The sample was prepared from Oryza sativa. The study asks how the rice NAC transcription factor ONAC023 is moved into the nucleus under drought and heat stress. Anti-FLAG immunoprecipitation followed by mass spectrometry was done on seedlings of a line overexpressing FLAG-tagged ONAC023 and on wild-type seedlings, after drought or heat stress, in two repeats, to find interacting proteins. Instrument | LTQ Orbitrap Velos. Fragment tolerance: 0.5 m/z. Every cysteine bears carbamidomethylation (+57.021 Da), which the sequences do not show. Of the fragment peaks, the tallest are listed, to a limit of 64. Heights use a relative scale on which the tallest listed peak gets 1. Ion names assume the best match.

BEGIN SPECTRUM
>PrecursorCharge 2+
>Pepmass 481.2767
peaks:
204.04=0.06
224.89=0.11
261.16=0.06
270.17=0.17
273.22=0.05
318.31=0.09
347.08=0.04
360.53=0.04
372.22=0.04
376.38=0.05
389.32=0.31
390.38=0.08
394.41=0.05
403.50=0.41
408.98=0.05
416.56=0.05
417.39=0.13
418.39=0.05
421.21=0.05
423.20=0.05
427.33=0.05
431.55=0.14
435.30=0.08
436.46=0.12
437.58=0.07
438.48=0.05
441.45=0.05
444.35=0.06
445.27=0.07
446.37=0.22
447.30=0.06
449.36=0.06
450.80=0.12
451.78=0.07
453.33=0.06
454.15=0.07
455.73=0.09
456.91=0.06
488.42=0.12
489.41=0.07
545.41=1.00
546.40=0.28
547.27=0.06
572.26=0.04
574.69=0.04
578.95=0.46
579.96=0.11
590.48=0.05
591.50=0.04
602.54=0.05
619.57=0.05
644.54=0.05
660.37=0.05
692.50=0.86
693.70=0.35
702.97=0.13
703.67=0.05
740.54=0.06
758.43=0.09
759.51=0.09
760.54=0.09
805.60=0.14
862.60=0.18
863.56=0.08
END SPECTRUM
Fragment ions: 545.41 (y4); 692.50 (y5); 403.50 (y6^2); 693.70 (y5 13C); 389.32 (a3); 546.40 (y4 13C); 270.17 (b2); 805.60 (y6); 417.39 (y3 or b3); 318.31 (y2); 644.54 (b5)
Proposed peptide: RLFQVEK[+42.0106]
Posterior probability: 0.80
Competing matches: anything else - 0.20